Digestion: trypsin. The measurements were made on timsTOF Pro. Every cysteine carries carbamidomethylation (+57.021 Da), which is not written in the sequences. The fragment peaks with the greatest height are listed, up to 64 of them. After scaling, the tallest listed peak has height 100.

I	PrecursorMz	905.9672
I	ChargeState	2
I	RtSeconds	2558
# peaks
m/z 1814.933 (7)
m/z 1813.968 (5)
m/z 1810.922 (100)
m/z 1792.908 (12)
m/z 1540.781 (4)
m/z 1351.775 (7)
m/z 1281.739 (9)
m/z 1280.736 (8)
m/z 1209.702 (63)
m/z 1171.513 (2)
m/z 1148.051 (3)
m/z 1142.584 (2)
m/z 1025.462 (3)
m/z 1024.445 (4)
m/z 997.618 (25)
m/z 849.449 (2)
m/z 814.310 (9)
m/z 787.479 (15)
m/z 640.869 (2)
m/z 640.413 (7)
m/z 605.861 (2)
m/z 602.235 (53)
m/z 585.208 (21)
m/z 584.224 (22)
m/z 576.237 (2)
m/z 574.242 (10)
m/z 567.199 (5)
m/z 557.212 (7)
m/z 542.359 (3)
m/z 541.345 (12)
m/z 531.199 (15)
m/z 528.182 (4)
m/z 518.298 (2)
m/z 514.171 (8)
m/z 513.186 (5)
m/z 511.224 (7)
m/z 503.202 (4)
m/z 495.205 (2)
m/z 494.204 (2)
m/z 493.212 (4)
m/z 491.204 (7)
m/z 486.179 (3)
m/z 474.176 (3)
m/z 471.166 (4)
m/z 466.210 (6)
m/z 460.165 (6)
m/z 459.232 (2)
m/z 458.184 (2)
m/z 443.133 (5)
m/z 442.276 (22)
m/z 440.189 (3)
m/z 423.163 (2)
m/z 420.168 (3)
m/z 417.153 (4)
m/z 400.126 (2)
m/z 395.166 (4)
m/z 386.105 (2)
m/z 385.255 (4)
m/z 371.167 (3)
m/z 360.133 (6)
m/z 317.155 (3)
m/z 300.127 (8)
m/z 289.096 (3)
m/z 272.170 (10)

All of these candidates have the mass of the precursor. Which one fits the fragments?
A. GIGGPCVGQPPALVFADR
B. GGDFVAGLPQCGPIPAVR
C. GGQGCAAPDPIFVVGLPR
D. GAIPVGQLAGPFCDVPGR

C
Matched b and y ions: 0 for A, 1 for B, 18 for C and 0 for D.

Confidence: high
Assignments: 272.170 y2 | 289.096 int(GCA) | 300.127 b4 | 360.133 int(GCAA) | 385.255 y3 | 417.153 int(QGCA) | 442.276 y4 | 443.133 b5-17 | 460.165 b5 | 503.202 a6 | 513.186 b6-18 | 514.171 b6-17 | 531.199 b6 | 541.345 y5 | 574.242 a7 | 584.224 b7-18 | 585.208 b7-17 | 602.235 b7 | 640.413 y6 | 640.869 y12(2+) | 787.479 y7 | 814.310 b9 | 997.618 y9 | 1024.445 b11 | 1171.513 b12 | 1209.702 y11 | 1280.736 y12 | 1281.739 y12 iso1 | 1351.775 y13 | 1810.922 precursor